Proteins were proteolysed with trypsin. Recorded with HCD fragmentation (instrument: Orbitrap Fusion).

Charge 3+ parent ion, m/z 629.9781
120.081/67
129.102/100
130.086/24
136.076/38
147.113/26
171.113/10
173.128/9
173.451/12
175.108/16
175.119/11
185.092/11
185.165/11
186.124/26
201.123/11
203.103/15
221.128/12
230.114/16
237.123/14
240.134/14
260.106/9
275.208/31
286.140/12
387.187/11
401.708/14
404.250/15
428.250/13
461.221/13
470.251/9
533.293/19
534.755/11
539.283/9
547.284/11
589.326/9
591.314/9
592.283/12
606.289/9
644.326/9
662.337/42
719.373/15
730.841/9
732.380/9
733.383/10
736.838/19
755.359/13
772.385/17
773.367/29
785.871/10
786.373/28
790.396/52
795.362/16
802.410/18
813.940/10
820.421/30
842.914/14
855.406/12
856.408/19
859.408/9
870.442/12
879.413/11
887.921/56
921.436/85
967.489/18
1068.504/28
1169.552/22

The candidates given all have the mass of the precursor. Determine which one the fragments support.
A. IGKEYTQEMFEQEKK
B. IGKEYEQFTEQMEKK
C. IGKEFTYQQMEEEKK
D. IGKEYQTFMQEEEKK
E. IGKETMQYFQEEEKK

Best fit: D

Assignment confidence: 99%
Fragment matches: {"147.113": "y_1", "275.208": "y_2", "404.250": "y_3", "533.293": "y_4", "662.337": "y_5", "790.396": "y_6", "921.436": "y_7", "461.221": "y_7²⁺", "1068.504": "y_8", "534.755": "y_8²⁺", "1169.552": "y_9", "730.841": "y_11²⁺", "795.362": "y_12²⁺", "859.408": "y_13²⁺", "887.921": "y_14²⁺", "592.283": "y_14³⁺", "171.113": "b_2", "428.250": "b_4", "591.314": "b_5", "719.373": "b_6", "820.421": "b_7", "967.489": "b_8", "129.102": "y_1-H2O", "130.086": "y_1-NH3", "644.326": "y_5-H2O", "772.385": "y_6-H2O", "773.367": "y_6-NH3", "387.187": "y_6-NH3²⁺", "879.413": "y_14-NH3²⁺", "802.410": "b_7-H2O", "401.708": "b_7-H2O²⁺", "186.124": "int. GK", "230.114": "int. QT", "260.106": "int. MQ", "120.081": "Imm-F", "136.076": "Imm-Y"}